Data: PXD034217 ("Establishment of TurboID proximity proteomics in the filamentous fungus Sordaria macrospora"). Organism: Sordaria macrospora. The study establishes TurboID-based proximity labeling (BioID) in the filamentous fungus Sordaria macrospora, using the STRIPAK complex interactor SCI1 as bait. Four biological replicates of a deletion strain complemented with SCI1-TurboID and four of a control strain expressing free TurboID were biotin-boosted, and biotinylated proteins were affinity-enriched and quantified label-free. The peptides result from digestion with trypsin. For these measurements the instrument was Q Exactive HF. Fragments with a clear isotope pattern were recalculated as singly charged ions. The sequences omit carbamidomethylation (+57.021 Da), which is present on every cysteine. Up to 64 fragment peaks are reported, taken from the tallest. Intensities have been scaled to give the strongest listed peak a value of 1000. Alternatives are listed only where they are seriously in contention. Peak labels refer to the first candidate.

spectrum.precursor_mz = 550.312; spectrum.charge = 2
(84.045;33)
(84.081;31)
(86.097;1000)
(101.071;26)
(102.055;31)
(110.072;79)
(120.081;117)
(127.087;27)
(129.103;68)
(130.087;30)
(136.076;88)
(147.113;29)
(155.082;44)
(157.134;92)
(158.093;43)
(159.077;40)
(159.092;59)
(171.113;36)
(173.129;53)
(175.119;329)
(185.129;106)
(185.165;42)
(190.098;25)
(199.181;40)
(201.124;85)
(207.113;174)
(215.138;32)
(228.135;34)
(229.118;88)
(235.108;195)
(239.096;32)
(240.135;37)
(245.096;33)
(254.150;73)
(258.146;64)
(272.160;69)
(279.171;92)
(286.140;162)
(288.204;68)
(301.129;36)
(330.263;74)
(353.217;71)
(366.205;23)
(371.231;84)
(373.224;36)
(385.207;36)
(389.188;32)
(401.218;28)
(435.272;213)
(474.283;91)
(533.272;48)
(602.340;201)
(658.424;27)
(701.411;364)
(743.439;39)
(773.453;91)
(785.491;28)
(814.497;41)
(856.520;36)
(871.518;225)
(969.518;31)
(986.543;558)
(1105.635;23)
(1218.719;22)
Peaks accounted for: y1+ +R = 175.119, y2+ +I = 288.204, y3+ +W = 474.283, y4+ +Q = 602.340, y5+ +V = 701.411, y6+ +I = 814.497, y7+ +G = 871.518, y8+ +N[+0.9840] = 986.543, b2+ +IN[+0.9840] = 229.118, b3+ +G = 286.140, y1-NH3+ = 158.093, y8-NH3+ = 969.518, a2+ = 201.124, a3+ = 258.146, int(GI) = 171.113, int(VQ) = 228.135, int(N[+0.9840]GIV) = 385.207, imm Q-NH3 = 84.045, imm L/I = 86.097, imm Q = 101.071, imm W = 159.092
Call: IN[+0.9840]GIVQWIR (0.99)
Formula: C51H82N14O13
Calculated mass: 1098.6186 Da
Source protein: non-specific serine/threonine protein kinase (SMACR_02237, A0A8S8ZFS3)
Position in protein: 769-777
Species: Sordaria macrospora
Measured neutral mass: 1098.609 Da
Residues whose order the peaks leave open: none